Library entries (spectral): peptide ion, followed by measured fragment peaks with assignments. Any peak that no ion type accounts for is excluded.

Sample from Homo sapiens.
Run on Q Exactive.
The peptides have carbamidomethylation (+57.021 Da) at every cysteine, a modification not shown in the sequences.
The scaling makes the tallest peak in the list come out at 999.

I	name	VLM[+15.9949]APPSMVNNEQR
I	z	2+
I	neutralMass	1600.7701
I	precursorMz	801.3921
Product m/z | Abund | ion
175.1180 | 74 | y1
185.1642 | 136 | a2
191.0846 | 99 | internal M[+15.9949]A-28
213.1588 | 254 | b2
219.0790 | 159 | internal M[+15.9949]A
296.1953 | 62 | b3-64
303.1775 | 137 | y2
318.1487 | 58 | internal SMV
332.1639 | 103 | internal LM[+15.9949]A
360.1953 | 426 | b3
403.2398 | 53 | a4
431.2311 | 105 | b4
537.7534 | 52 | y9^2
586.2794 | 999 | y10^2
660.3024 | 57 | y5
759.3700 | 59 | y6
1074.4930 | 229 | y9
1154.5361 | 56 | y10-17
1171.5514 | 935 | y10
1242.5839 | 287 | y11
Reliability: 0.99

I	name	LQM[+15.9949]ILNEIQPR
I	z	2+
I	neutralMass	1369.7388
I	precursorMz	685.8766
Product m/z | Abund | ion
175.1190 | 95 | y1
225.1231 | 213 | b2-17
233.1314 | 351 | internal M[+15.9949]I-28
242.1493 | 907 | b2
255.1449 | 59 | y2-17
261.1267 | 159 | internal M[+15.9949]I
272.1710 | 739 | y2
276.1007 | 61 | internal QM[+15.9949]
325.1860 | 95 | b3-64
372.1574 | 158 | b3-17
374.2103 | 77 | internal M[+15.9949]IL
389.1846 | 668 | b3
400.2295 | 312 | y3
474.2736 | 73 | a4
502.2684 | 204 | b4
513.3136 | 321 | y4
620.3285 | 238 | y10-18^2
642.3561 | 202 | y5
653.8745 | 101 | precursor-64^2
756.3985 | 819 | y6
869.4823 | 999 | y7
982.5662 | 611 | y8
1065.6019 | 561 | y9-64
1129.6000 | 488 | y9
Reliability: 0.99

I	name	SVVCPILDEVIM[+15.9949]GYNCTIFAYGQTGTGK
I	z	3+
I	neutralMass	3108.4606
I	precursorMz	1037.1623
Product m/z | Abund | ion
260.1053 | 198 | internal VC
286.1754 | 281 | b3
362.2043 | 170 | y4
446.2089 | 307 | b4
463.2494 | 322 | y5
648.3301 | 701 | y7
667.3647 | 201 | internal PILDEV
769.4286 | 147 | b7
811.3994 | 581 | y8
882.4298 | 393 | y9
1013.4975 | 155 | b9
1029.4929 | 999 | y10
1112.5679 | 176 | b10
1142.5815 | 251 | y11
1225.6368 | 150 | b11
1243.6381 | 174 | y12
1403.6505 | 165 | y13
1517.7113 | 245 | y14
Reliability: 0.99